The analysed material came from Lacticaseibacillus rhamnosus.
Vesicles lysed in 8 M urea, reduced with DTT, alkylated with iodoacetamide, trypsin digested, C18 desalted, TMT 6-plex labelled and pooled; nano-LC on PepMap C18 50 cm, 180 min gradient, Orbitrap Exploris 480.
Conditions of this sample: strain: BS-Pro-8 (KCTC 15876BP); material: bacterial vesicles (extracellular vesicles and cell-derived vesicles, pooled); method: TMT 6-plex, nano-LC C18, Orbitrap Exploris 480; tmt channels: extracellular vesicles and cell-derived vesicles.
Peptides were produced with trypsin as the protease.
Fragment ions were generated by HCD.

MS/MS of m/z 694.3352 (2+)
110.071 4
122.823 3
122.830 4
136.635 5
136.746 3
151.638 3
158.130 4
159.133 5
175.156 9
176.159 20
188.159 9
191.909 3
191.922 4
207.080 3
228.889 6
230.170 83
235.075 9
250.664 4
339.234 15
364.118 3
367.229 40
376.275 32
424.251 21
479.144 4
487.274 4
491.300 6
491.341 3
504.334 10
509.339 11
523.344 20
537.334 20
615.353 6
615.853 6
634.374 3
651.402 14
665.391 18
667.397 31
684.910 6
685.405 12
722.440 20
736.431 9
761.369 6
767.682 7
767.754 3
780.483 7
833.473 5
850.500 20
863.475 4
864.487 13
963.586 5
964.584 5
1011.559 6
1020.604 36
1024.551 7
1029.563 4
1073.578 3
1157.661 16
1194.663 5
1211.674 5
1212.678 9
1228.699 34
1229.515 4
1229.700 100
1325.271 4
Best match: M(ox)SEDEIYQK(tmt)
Conf.: very likely, 90%
PTMs: oxidation on M1 and a TMT 6/10/11-plex tag on K9 | Chemical formula: C56[13C]4H95N12[15N]O22S | Theoretical neutral mass: 1386.6540 Da | Cleavages seen: 7 of 8 | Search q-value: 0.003 | Protein's organism: Lacticaseibacillus rhamnosus | Order not fixed by the main ion series: M1-S2
Interpreted peaks:
110.071 4 ?
122.823 3 ?
122.830 4 ?
136.635 5 ?
136.746 3 ?
151.638 3 ?
158.130 4 ?
159.133 5 ?
175.156 9 ?
176.159 20 ?
188.159 9 ?
191.909 3 ?
191.922 4 ?
207.080 3 a2
228.889 6 ?
230.170 83 intact tag
235.075 9 b2
250.664 4 ?
339.234 15 ?
364.118 3 b3
367.229 40 ?
376.275 32 y1
424.251 21 ?
479.144 4 b4
487.274 4 ?
491.300 6 ?
491.341 3 ?
504.334 10 y2
509.339 11 ?
523.344 20 ?
537.334 20 ?
615.353 6 ?
615.853 6 ?
634.374 3 ?
651.402 14 ?
665.391 18 ?
667.397 31 y3
684.910 6 ?
685.405 12 ?
722.440 20 ?
736.431 9 ?
761.369 6 ?
767.682 7 ?
767.754 3 ?
780.483 7 y4
833.473 5 ?
850.500 20 ?
863.475 4 ?
864.487 13 ?
963.586 5 ?
964.584 5 ?
1011.559 6 ?
1020.604 36 ?
1024.551 7 y6
1029.563 4 ?
1073.578 3 ?
1157.661 16 ?
1194.663 5 ?
1211.674 5 ?
1212.678 9 ?
1228.699 34 ?
1229.515 4 ?
1229.700 100 ?
1325.271 4 ?